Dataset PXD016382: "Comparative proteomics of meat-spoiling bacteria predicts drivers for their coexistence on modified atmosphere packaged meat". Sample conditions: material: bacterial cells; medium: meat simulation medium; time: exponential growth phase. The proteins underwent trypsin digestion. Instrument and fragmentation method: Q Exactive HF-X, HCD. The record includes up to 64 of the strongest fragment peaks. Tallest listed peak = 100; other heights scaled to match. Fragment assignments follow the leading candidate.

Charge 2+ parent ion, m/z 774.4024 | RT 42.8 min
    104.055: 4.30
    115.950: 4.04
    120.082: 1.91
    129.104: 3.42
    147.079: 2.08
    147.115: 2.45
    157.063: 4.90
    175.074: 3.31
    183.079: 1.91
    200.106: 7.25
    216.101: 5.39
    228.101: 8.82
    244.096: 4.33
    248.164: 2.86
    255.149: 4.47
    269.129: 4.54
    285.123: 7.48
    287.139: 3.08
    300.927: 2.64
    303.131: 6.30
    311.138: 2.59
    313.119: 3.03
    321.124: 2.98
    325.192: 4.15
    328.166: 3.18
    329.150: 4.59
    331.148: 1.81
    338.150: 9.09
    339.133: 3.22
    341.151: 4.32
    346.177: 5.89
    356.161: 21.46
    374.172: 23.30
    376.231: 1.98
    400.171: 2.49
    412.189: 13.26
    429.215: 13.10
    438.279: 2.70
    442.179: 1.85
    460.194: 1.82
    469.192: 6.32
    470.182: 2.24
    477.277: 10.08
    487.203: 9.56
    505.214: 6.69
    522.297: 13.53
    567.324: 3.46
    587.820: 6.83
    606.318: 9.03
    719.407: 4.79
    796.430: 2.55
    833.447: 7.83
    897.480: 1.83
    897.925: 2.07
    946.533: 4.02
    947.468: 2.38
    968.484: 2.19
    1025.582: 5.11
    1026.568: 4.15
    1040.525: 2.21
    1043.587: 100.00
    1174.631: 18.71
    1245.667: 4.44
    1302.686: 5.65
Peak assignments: 147.115 (y1); 248.164 (y2); 477.277 (y4); 606.318 (y5); 719.407 (y6); 833.447 (y7); 946.533 (y8); 1043.587 (y9); 522.297 (y9++); 1174.631 (y10); 587.820 (y10++); 1245.667 (y11); 1302.686 (y12); 175.074 (b2); 303.131 (b4); 374.172 (b5); 505.214 (b6); 129.104 (y1-H2O); 1025.582 (y9-H2O); 1026.568 (y9-NH3); 157.063 (b2-H2O); 228.101 (b3-H2O); 285.123 (b4-H2O); 356.161 (b5-H2O); 487.203 (b6-H2O); 147.079 (a2); 346.177 (a5); 200.106 (int AGA); 216.101 (int SAG); 287.139 (int SAGA); 325.192 (int PLN); 331.148 (int AGAM); 438.279 (int PLNI); 567.324 (int PLNIE); 104.055 (imm(M))
Peptide call: SSAGAMPLNIETQTK
Probability correct: 0.99
Runners-up: nothing close
Modified residues: none; Molecular formula: C64H110N18O24S; Calculated monoisotopic mass: 1546.7661 Da; Backbone bonds with an ion: 12 of 14; From protein: L-cystine uptake protein TcyP (CKN69_05970, A0A4R9CJ90); Location: 309-323; Protein's organism: Carnobacterium divergens; Neutral mass: 1546.790 Da